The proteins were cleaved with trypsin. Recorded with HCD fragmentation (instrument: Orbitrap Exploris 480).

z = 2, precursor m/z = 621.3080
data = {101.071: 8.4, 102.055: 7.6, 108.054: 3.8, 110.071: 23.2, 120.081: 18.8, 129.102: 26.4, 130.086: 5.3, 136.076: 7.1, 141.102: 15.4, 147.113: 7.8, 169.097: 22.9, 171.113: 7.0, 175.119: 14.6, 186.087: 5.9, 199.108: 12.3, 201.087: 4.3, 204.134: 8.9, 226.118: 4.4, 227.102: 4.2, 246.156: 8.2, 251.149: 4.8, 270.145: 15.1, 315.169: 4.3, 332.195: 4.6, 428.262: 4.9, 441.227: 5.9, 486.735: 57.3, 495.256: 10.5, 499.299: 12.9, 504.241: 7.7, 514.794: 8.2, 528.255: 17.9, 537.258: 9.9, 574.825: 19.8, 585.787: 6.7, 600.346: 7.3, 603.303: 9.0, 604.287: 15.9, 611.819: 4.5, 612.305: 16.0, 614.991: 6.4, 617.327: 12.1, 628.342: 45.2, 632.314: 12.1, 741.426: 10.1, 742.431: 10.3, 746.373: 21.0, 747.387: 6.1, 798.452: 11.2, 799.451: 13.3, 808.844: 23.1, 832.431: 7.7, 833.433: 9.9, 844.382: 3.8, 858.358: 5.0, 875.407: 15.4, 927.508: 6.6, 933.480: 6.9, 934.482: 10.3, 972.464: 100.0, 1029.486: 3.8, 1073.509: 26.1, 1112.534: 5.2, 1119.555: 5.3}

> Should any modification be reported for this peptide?
No, none.

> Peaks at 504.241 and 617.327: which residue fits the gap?
Gap: 113.086 | Match: leucine or isoleucine (L/I) | Residue mass: 113.084

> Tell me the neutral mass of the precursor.
Result 1240.601 Da; calc: (m/z − 1.00728) × 2.

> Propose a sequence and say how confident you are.
APTPEEIEEAR
Match confidence: fairly high

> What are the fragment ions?
102.06 (imm E), 141.10 (a2), 169.10 (b2), 171.11 (int. PT-CO), 175.12 (y1), 199.11 (int. PT), 201.09 (int. EA), 227.10 (int. PE), 246.16 (y2), 270.15 (b3), 486.74 (y8++), 504.24 (y4), 528.26 (y9-H2O++), 537.26 (y9++), 585.79 (y10++), 612.31 (precursor-H2O++), 617.33 (y5), 746.37 (y6), 875.41 (y7), 972.46 (y8), 1073.51 (y9)
Likely interfering peptide: RLSAAELGQTSIHYQGK (3+), giving 147.11 (y1), 204.13 (y2), 332.20 (y3), 428.26 (b4), 495.26 (y4), 499.30 (b5), 628.34 (b6), 632.31 (y5), 741.43 (b7), 798.45 (b8), 832.43 (y7), 933.48 (y8)